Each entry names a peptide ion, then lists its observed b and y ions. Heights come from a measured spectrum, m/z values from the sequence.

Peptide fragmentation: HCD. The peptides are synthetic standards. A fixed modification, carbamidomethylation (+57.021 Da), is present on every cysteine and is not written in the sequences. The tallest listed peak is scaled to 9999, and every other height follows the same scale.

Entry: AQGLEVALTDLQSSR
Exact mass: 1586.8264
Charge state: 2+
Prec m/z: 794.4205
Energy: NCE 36
1388.738;3300 y13
1331.717;600 y12
1218.632;4699 y11
1089.590;5698 y10
990.521;9999 y9
919.484;5297 y8
806.400;4599 y7
705.353;1999 y6
669.357;200 b7
598.320;200 b6
590.326;7900 y5
499.251;500 b5
477.242;1000 y4
370.208;700 b4
349.183;1100 y3
262.151;600 y2
257.124;7597 b3
200.103;5297 b2
175.119;1500 y1

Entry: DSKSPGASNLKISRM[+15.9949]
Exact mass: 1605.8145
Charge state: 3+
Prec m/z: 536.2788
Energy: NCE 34
1092.583;200 y10
964.524;200 y8
877.492;300 y7
844.380;400 b9
763.449;600 y6
730.337;200 b8
702.885;500 y13^2
650.365;1600 y5
643.305;300 b7
638.838;6498 y12^2
595.322;9999 y11^2
572.267;200 b6
546.795;900 y10^2
522.270;2800 y4
518.284;400 y9^2
482.766;500 y8^2
439.250;200 y7^2
418.193;2099 b4
409.186;1200 y3
382.228;200 y6^2
331.161;800 b3
325.686;400 y5^2
322.154;200 y2
203.066;400 b2
166.053;400 y1

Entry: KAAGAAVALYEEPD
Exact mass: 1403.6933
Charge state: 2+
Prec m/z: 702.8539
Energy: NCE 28
1174.610;3000 b12
1045.568;700 b11
916.525;700 b10
753.462;1200 b9
652.246;100 y5
640.378;500 b8
569.341;700 b7
523.287;200 b11^2
470.272;200 b6
458.766;200 b10^2
399.235;200 b5
377.235;200 b9^2
360.140;300 y3
231.098;9999 y2
134.045;300 y1

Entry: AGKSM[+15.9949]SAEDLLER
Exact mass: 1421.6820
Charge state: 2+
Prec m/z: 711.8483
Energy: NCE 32
1248.578;120 b12
1166.536;7831 y10
1119.535;241 b11
1079.504;3613 y9
1006.451;241 b10
932.468;9999 y8
893.367;964 b9
845.436;4577 y7
778.340;482 b8
774.399;3132 y6
676.330;3252 y12^2
649.297;482 b7
647.819;6386 y11^2
645.357;3012 y5
578.260;602 b6
530.330;5663 y4
491.228;1445 b5
417.246;1445 y3
344.193;4216 b4
304.162;964 y2
257.161;3493 b3
175.119;3252 y1
129.066;241 b2

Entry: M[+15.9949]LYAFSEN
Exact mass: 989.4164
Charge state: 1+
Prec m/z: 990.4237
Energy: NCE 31
730.304;500 y6
642.296;800 b5
496.204;1100 y4
495.227;3501 b4
424.190;9999 b3
349.135;1100 y3
262.103;800 y2
261.127;6699 b2
133.061;700 y1

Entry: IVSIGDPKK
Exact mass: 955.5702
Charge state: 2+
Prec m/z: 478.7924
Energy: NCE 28
843.493;1200 y8
744.425;9999 y7
657.393;600 y6
585.324;100 b6
544.309;1200 y5
422.250;300 y8^2
372.716;400 y7^2
372.261;2600 y3
300.192;500 b3
213.160;2400 b2
147.113;200 y1

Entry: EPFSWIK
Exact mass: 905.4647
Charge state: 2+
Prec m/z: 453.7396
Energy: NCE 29
777.429;200 y6
680.377;7001 y5
533.308;9999 y4
446.276;2900 y3
389.218;1800 y6^2
340.692;700 y5^2
260.197;4599 y2
147.113;4499 y1

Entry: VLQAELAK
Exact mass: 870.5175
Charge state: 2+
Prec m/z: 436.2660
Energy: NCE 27
772.456;3100 y7
659.372;9999 y6
531.314;3701 y5
460.277;700 y4
386.732;1300 y7^2
341.218;500 b3
331.234;900 y3
330.190;300 y6^2
218.150;800 y2
213.160;3000 b2
147.113;500 y1

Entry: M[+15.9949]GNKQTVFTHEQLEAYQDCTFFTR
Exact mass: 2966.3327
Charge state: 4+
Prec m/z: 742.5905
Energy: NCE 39
1074.467;2069 y8
1023.493;1034 b9
946.409;8622 y7
922.445;1379 b8
865.912;2069 b15^2
831.382;9999 y6
830.393;4482 b14^2
775.377;1379 b7
765.872;4138 b13^2
709.330;9311 b12^2
676.308;2069 b6
671.351;7929 y5
645.301;5170 b11^2
580.779;1379 b10^2
570.303;8622 y4
447.202;1034 b4
423.235;6894 y3
388.192;1034 b7^2
319.107;1723 b3
276.167;3794 y2
224.105;1379 b4^2
205.064;2413 b2
175.119;8964 y1

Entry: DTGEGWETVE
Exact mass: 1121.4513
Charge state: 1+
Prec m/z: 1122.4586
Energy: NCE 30
975.405;1500 b9
876.337;3501 b8
775.289;7402 b7
646.247;9999 b6
460.167;4299 b5
403.146;2800 b4
274.103;1400 b3
247.129;1100 y2
217.082;2600 b2
148.060;1700 y1

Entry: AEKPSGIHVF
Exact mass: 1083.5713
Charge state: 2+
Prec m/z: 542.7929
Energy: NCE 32
884.499;1100 y8
820.431;1600 b8
756.404;9999 y7
683.372;2900 b7
659.351;900 y6
572.319;500 y5
570.288;100 b6
515.298;200 y4
507.274;200 y9^2
460.253;1300 b9^2
442.753;3200 y8^2
426.235;200 b4
410.719;8700 b8^2
402.214;3701 y3
378.706;700 y7^2
329.182;300 b3
265.155;1500 y2
201.087;1300 b2
166.086;700 y1

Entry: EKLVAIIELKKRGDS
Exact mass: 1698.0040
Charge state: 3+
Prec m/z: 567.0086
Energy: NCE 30
1045.600;625 y9
932.516;937 y8
803.473;625 y7
721.440;9999 y13^2
690.389;937 y6
664.898;7187 y12^2
654.419;156 b6
615.364;8124 y11^2
579.846;1875 y10^2
562.294;1094 y5
523.304;1562 y9^2
470.297;312 b4
466.762;469 y8^2
434.199;312 y4
402.240;1094 y7^2
371.229;1406 b3
345.698;156 y6^2
258.145;625 b2

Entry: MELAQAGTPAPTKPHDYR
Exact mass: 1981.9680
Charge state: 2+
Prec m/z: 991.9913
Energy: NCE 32
1645.800;1200 b16
1609.808;500 y15
1538.771;900 y14
1530.773;300 b15
1410.712;2700 y13
1339.675;3601 y12
1282.654;900 y11
1181.606;9999 y10
1084.553;500 y9
1013.516;2800 y8
970.466;300 b10
861.950;700 y16^2
815.416;300 y6
805.408;300 y15^2
769.889;300 y14^2
705.860;500 y13^2
687.321;4199 y5
644.307;400 b6
591.307;600 y10^2
590.268;200 y4
573.270;600 b5
453.209;400 y3
445.212;1000 b4
374.174;2199 b3
338.182;5000 y2
261.090;2600 b2
175.119;400 y1

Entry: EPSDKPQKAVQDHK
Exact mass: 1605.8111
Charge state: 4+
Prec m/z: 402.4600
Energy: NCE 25
825.458;100 y7
697.363;500 y6
690.865;100 y12^2
647.349;200 y11^2
626.326;500 y5
589.836;500 y10^2
527.257;500 y4
525.788;3000 y9^2
493.263;800 y13^3
487.576;600 b13^3
460.913;9999 y12^3
431.902;1300 y11^3
413.233;200 y7^2
399.199;400 y3
393.560;1100 y10^3
350.861;500 y9^3
349.185;400 y6^2
313.666;100 y5^2
284.172;1700 y2
147.113;400 y1
142.589;300 y2^2